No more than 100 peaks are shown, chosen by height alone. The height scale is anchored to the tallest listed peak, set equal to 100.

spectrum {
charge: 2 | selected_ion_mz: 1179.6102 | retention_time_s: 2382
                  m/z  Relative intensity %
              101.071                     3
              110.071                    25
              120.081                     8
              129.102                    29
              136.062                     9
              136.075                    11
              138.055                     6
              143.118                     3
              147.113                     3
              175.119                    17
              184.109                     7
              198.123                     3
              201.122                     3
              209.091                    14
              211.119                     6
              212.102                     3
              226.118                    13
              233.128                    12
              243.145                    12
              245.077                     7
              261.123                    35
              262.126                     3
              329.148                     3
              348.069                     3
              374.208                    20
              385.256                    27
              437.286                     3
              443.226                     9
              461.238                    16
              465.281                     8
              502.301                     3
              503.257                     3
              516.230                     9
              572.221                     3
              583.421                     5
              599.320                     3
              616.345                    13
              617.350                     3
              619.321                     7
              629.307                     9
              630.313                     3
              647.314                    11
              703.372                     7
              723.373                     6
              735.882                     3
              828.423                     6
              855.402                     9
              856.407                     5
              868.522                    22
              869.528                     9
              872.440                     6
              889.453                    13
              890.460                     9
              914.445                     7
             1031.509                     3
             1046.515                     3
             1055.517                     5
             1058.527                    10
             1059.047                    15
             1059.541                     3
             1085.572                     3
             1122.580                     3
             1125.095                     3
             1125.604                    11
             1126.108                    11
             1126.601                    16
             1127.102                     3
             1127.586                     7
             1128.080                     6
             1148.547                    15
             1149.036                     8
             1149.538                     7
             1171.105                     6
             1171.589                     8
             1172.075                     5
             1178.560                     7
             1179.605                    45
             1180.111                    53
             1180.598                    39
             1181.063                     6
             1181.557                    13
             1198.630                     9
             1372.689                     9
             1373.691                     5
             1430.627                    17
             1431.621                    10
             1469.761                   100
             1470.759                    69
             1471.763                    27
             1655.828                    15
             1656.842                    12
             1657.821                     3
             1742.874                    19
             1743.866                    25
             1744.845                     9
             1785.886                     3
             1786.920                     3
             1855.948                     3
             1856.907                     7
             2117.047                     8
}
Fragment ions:
- y1, 175.119
- y3, 385.256
- y8, 868.522
- y12, 1198.630
- y14, 1372.689
- y15, 1469.761
- y16, 1655.828
- y16²⁺, 828.423
- y17, 1742.874
- y18, 1855.948
- y20²⁺, 1058.527
- y21²⁺, 1122.580
- b2, 243.145
- b4, 503.257
- b5, 616.345
- b6, 703.372
- b7, 889.453
- b2-NH3, 226.118
- b5-NH3, 599.320
- b7-NH3, 872.440
- b9-H2O, 1055.517
- b12-NH3²⁺, 629.307
- b18-H2O, 1856.907
- parent-NH3²⁺, 1171.105
- parent²⁺, 1179.605
- int. IS, 201.122
- int. PY-CO, 233.128
- int. PY, 261.123
- int. PYI, 374.208
- int. PYIS, 461.238
- int. KPYI, 502.301
- int. PYISW, 647.314
- Imm-Y, 136.075
- int. PY M+1, 262.126
- b5 M+1, 617.350
- y8 M+1, 869.528
- b7 M+1, 890.460
- parent²⁺ M+1, 1180.111
- y14 M+1, 1373.691
- y15 M+1, 1470.759
- y15 M+2, 1471.763
- y16 M+1, 1656.842
- y17 M+1, 1743.866
Rank 1: NKPYISWPSSGGSEPSVTVPLR
P(correct): 0.99
Formula: C106H164N28O33
Theoretical neutral mass: 2357.2016 Da
Error: +1.8 ppm
Bonds covered: 11 of 21
Taxon: Homo sapiens
Measured neutral mass: 2357.206 Da

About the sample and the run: Source species: Homo sapiens. Recorded for this sample: run type: fraction series; strain: HCCLM3; material: cells; health: hepatocellular carcinoma; method: Q Exactive, data-dependent LC-MS/MS. Method used for fragmentation: HCD.